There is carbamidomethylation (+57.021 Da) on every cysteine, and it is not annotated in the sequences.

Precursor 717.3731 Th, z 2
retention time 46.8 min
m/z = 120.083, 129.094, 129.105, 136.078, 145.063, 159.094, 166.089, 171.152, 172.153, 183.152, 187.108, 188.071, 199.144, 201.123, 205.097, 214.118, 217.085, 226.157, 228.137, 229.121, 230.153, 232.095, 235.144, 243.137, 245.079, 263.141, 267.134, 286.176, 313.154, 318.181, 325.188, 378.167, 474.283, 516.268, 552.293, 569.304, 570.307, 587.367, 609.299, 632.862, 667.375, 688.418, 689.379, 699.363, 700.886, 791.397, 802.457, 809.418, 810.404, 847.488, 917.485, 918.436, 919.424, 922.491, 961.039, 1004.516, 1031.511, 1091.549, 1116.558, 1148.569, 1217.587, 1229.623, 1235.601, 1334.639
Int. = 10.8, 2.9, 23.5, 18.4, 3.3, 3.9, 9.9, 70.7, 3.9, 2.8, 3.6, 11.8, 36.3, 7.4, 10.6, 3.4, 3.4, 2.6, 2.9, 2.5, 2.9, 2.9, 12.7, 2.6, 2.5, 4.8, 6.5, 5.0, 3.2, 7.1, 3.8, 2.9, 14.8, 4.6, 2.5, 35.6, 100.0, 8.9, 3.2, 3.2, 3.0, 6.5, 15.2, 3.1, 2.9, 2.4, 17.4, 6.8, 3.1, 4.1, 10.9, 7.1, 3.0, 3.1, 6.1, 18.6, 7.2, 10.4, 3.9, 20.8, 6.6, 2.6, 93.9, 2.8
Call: VVSGSSDNTIRLW
Assignment confidence: near certain, 99%
Modified residues: none | Elemental formula: C62H100N18O21 | Monoisotopic mass: 1432.7310 Da | Explained intensity: 50% | Bond coverage: 11 of 12 | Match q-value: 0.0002 | Observed mass: 1432.732 Da | Order not shown by the fragments: none
Explained peaks: [(159.094, "immonium W"), (171.152, "a2"), (172.153, "a2 isotope"), (187.108, "internal VS"), (199.144, "b2"), (205.097, "y1"), (286.176, "b3"), (318.181, "y2"), (325.188, "b4-H2O"), (474.283, "y3"), (587.367, "y4"), (609.299, "y11-H2O^2"), (688.418, "y5"), (802.457, "y6"), (917.485, "y7"), (1004.516, "y8"), (1091.549, "y9"), (1116.558, "b11"), (1148.569, "y10"), (1217.587, "y11-H2O"), (1235.601, "y11")]

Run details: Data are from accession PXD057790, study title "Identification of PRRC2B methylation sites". Material from Homo sapiens was analysed. Sample details: strain: HEK 293T; extract: chymotrypsin digest. Enzyme: chymotrypsin. Which instrument and fragmentation? Q Exactive and HCD.